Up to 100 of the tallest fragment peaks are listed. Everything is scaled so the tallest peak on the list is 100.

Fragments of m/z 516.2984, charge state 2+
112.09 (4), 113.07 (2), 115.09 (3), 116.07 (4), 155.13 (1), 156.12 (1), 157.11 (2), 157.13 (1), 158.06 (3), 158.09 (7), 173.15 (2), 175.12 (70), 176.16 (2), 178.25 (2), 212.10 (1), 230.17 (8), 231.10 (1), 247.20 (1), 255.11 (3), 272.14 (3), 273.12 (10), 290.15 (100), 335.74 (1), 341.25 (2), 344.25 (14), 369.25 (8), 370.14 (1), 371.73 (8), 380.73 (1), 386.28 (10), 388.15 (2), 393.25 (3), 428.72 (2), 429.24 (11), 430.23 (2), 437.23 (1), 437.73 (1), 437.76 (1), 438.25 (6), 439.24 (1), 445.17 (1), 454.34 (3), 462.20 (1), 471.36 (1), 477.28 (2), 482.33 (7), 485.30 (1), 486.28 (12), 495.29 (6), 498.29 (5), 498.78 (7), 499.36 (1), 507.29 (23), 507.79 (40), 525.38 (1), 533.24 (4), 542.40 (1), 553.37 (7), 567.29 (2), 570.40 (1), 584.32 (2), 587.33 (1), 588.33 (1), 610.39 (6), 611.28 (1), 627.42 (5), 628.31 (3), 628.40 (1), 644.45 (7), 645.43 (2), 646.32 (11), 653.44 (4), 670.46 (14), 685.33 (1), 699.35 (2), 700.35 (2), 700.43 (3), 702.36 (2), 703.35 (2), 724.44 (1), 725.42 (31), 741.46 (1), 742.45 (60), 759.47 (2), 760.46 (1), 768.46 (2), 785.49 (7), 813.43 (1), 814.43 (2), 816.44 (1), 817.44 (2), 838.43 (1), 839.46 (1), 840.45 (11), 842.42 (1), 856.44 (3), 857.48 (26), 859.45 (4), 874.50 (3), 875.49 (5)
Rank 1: (tmt)-RLAGDDR
Posterior probability: 99%
Other candidates: nothing close
Modified residues: a TMT 6/10/11-plex tag on the N-terminus
Molecular formula: C39[13C]4H75N14[15N]O14
Calculated mass: 1030.5722 Da
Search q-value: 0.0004
Measured neutral mass: 1030.582 Da
Interpreted peaks: [(175.12, "y1"), (290.15, "y2"), (462.20, "y4"), (533.24, "y5"), (646.32, "y6"), (386.28, "b1"), (499.36, "b2"), (570.40, "b3"), (627.42, "b4"), (742.45, "b5"), (371.73, "b5^2"), (857.48, "b6"), (429.24, "b6^2"), (157.11, "y1-H2O"), (158.09, "y1-NH3"), (272.14, "y2-H2O"), (273.12, "y2-NH3"), (388.15, "y3-NH3"), (445.17, "y4-NH3"), (628.31, "y6-H2O"), (482.33, "b2-NH3"), (553.37, "b3-NH3"), (610.39, "b4-NH3"), (724.44, "b5-H2O"), (725.42, "b5-NH3"), (839.46, "b6-H2O"), (840.45, "b6-NH3"), (471.36, "a2"), (542.40, "a3"), (507.29, "precursor-H2O^2"), (507.79, "precursor-NH3^2"), (112.09, "R-NH3 immonium"), (230.17, "intact tag")]

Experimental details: This one is from Desulfitobacterium hafniense DCB-2. Sample details: strain: DCB-2; material: cells; extract: OFF-Gel peptide fraction; fraction: 04. Protease for the digest: trypsin. Run on Orbitrap Fusion Lumos, fragmented with HCD.